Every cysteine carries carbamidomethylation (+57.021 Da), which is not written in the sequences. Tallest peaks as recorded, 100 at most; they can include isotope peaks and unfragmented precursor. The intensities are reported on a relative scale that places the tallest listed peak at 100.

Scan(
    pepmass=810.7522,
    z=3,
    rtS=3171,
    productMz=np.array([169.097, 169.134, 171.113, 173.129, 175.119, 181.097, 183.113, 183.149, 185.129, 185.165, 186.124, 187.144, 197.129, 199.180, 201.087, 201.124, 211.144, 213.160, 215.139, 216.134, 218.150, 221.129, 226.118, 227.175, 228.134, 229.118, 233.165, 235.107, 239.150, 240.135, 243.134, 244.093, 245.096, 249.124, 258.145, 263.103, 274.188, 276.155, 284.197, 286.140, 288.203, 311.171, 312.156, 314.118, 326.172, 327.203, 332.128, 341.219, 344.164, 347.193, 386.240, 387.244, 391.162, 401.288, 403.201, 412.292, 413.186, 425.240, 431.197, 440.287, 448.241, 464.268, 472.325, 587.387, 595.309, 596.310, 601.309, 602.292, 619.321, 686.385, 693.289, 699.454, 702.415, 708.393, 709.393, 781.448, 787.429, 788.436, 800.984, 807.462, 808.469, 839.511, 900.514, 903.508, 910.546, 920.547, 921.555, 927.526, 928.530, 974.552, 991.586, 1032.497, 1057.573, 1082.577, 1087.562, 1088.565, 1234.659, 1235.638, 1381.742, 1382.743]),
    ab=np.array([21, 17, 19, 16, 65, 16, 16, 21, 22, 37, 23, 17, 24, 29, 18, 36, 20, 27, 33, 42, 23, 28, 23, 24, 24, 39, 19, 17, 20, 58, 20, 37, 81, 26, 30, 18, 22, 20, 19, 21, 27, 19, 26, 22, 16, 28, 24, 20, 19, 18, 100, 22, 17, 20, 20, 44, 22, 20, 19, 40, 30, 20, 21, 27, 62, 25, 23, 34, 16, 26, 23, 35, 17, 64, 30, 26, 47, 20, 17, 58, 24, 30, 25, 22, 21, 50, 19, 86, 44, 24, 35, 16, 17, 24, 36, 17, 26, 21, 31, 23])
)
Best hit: QKQYAPM(+15.99)SVFDQALVIFTAEK, 99%
PTMs: oxidation on M7; Molecular formula: C111H172N26O33S; Monoisotopic mass: 2429.2301 Da; Bond coverage: 11 of 20; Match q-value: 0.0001; Species: Aliivibrio salmonicida; Order not fixed by the main ion series: Q1-A5, P6-V9, D11-Q12, E20-K21
Peak assignments: 239.15 -> b2-18; 240.14 -> b2-17; 258.15 -> y2-18; 276.16 -> y2; 284.20 -> int. ALV; 314.12 -> int. PM(+15.99)S-18; 332.13 -> int. PM(+15.99)S; 347.19 -> y3; 391.16 -> int. FDQ; 431.20 -> int. PM(+15.99)SV; 448.24 -> y4; 595.31 -> y5; 596.31 -> y5 isotope; 601.31 -> b5-18; 602.29 -> b5-17; 619.32 -> b5; 693.29 -> int. PM(+15.99)SVFD; 708.39 -> y6; 709.39 -> y6 isotope; 807.46 -> y7; 808.47 -> y7 isotope; 920.55 -> y8; 921.56 -> y8 isotope; 974.55 -> y9-17; 991.59 -> y9; 1234.66 -> y11; 1381.74 -> y12; 1382.74 -> y12 isotope

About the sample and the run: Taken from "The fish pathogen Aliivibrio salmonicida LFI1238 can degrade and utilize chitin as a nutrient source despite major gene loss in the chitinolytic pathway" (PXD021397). In terms of species, the sample is from Aliivibrio salmonicida LFI1238. The sample: strain: LFI1238; medium: minimal medium with 1% beta-chitin as sole carbon source; time: mid-exponential phase. Digestion: trypsin. Instrument: Q Exactive, HCD.